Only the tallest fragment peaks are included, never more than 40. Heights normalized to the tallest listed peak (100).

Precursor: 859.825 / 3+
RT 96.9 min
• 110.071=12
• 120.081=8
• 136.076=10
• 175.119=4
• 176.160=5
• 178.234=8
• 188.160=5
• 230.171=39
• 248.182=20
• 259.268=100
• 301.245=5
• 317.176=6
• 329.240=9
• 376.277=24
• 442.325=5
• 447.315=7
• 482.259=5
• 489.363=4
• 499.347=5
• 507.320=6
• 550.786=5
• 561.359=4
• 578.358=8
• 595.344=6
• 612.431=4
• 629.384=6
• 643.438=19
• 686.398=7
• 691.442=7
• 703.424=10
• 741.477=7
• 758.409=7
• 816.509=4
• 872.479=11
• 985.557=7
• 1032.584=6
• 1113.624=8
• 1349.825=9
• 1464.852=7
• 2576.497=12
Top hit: [TMT6plex]-VLGLELGSN[Deamidated]DYISK[TMT6plex]PFLPR - highly likely, 90%
Mods: a TMT 6/10/11-plex tag on the N-terminus, deamidation on N9 and a TMT 6/10/11-plex tag on K14
Molecular formula: C114[13C]8H195N25[15N]2O33
Calculated mass: 2576.4620 Da
Intensity explained: 27%
Bond coverage: 9 of 18
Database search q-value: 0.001
Protein match: Transcriptional regulatory protein CssR (cssR, O32192)
Organism: Bacillus subtilis
Precursor neutral mass: 2576.453 Da
Ion assignments: 120.081 is imm(F); 136.076 is imm(Y); 175.119 is y1; 230.171 is tag ion; 301.245 is a1; 329.240 is b1; 442.325 is b2; 499.347 is b3; 612.431 is b4; 629.384 is y5; 741.477 is b5; 1349.825 is y9; 1464.852 is y10

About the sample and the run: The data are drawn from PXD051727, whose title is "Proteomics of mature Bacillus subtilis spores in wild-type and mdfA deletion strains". This one is from Bacillus subtilis PY79. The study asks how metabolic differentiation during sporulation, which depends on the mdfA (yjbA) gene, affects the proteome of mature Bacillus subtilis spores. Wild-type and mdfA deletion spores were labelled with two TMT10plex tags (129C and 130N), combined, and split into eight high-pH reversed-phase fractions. Conditions of this sample: strain: PY79; material: mature spores; extract: high pH reversed-phase peptide fraction; fraction: 6. Digested with trypsin. The mass spectrometer used for acquisition was Orbitrap Fusion.